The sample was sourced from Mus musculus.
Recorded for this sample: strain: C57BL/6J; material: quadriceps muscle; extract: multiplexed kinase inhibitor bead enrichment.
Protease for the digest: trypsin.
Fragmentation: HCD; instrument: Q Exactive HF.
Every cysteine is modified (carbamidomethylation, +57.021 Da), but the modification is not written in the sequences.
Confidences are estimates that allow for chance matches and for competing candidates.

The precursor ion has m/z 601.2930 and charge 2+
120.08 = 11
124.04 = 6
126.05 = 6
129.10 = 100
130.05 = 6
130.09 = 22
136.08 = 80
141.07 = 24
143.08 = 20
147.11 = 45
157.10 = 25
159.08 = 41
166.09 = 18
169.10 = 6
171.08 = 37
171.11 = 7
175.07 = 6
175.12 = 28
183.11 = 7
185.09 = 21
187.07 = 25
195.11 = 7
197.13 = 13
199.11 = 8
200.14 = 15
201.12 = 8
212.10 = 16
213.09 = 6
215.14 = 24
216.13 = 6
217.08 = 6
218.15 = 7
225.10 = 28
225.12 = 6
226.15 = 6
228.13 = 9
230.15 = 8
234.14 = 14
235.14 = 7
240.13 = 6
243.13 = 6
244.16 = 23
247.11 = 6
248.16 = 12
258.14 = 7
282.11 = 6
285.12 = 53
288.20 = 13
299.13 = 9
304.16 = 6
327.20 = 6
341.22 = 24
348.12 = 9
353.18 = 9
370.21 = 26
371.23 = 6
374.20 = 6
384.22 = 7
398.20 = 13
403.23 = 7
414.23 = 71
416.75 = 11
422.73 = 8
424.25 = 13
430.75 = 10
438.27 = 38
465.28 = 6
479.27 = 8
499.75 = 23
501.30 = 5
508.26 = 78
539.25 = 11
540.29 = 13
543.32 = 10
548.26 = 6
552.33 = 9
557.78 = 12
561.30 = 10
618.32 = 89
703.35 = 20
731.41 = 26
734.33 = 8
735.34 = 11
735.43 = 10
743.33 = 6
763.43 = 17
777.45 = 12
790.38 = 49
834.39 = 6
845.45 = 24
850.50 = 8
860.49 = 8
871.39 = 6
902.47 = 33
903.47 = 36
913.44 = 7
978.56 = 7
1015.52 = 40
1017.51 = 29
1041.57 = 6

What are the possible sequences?
SPNLSYHVER (90%)

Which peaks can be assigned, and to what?
175.12 y1, 304.16 y2, 403.23 y3, 540.29 y4, 703.35 y5, 790.38 y6, 903.47 y7, 1017.51 y8, 557.78 y9++, 185.09 b2, 299.13 b3, 282.11 b3-NH3, 157.10 a2, 136.08 Imm-Y

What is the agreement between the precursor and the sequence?
Theory gives m/z 601.3016; the error is then -14.4 ppm.

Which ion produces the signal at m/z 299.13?
The peak at m/z 299.13 is b3: the first 3 residues (SPN), charge 1+.